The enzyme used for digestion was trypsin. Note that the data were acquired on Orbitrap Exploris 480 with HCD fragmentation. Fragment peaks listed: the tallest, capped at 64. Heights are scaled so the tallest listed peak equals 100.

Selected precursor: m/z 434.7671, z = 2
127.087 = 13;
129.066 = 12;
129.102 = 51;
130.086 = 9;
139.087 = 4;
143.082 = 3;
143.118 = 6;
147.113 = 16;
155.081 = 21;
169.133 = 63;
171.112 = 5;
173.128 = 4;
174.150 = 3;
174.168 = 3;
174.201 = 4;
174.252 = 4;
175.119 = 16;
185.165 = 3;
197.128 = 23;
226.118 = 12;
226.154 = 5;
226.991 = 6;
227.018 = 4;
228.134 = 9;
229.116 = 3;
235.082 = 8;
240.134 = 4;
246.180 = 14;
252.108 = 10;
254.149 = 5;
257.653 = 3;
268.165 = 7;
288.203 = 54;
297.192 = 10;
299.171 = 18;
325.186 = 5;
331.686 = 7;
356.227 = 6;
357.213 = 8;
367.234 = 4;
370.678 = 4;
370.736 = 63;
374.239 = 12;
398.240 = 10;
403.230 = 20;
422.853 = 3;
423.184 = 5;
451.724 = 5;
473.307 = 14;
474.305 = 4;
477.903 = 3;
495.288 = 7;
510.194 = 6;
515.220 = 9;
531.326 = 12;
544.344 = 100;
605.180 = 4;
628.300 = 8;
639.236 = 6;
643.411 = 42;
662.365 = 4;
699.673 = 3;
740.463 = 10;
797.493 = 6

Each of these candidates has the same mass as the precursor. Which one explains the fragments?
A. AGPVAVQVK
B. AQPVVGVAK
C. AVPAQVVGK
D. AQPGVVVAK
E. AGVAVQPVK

Candidate A. Matching the b and y ions to the spectrum gives 13 for A, 5 for B, 4 for C, 2 for D and 9 for E.

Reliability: 99%
Ions assigned:
147.113 → y1
246.180 → y2
374.239 → y3
473.307 → y4
544.344 → y5
643.411 → y6
740.463 → y7
370.736 → y7(2+)
797.493 → y8
129.066 → b2
226.118 → b3
325.186 → b4
495.288 → b6
129.102 → y1-H2O
130.086 → y1-NH3
356.227 → y3-H2O
357.213 → y3-NH3
297.192 → a4
127.087 → internal-GP-CO
143.118 → internal-VA-CO
155.081 → internal-GP
169.133 → internal-PV-CO
171.112 → internal-VA
197.128 → internal-PV
228.134 → internal-VQ
254.149 → internal-GPV
268.165 → internal-PVA
299.171 → internal-AVQ
367.234 → internal-PVAV
398.240 → internal-VAVQ